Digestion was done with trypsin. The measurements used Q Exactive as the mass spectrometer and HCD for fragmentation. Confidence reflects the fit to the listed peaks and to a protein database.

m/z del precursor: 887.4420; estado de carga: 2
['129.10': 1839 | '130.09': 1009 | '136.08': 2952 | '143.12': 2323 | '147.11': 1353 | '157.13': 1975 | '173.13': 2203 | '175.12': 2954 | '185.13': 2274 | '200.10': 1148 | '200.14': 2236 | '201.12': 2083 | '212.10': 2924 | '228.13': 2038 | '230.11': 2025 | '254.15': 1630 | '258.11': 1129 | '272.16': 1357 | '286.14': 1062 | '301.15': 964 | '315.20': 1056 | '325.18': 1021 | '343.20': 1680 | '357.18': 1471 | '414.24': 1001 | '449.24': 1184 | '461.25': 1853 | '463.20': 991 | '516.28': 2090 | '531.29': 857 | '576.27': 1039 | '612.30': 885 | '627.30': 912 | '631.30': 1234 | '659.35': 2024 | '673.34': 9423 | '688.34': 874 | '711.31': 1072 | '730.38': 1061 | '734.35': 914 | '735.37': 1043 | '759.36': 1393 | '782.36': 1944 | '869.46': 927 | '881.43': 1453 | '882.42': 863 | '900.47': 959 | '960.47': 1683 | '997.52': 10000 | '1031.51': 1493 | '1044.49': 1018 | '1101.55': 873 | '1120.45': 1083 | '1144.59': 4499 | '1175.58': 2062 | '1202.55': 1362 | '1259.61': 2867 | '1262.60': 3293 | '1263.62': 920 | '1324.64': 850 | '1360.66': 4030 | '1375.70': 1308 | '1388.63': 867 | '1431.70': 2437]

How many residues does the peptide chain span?
16 residues.

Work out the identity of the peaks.
internal AL-CO at 157.13, y1 at 175.12, internal AL at 185.13, internal NL-CO at 200.14, b3-H2O at 212.10, internal NL at 228.13, b3 at 230.11, internal SAL-H2O at 254.15, internal SAL at 272.16, a4 at 315.20, b4-H2O at 325.18, b4 at 343.20, b5 at 414.24, y3 at 463.20, b7-H2O at 612.30, y5 at 673.34, b8-H2O at 759.36, y7 at 900.47, y8 at 997.52, b11 at 1101.55, y9 at 1144.59, y10 at 1259.61, y11 at 1360.66, y12 at 1431.70

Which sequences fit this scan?
ASALATDFPNLPIQC(cam)R [90%]

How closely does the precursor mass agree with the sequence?
Calculated m/z: 887.4513; error: -10.4 ppm.

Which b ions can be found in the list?
b3, b4, b5 and b11.

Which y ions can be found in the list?
y1, y3, y5, y7, y8, y9, y10, y11 and y12.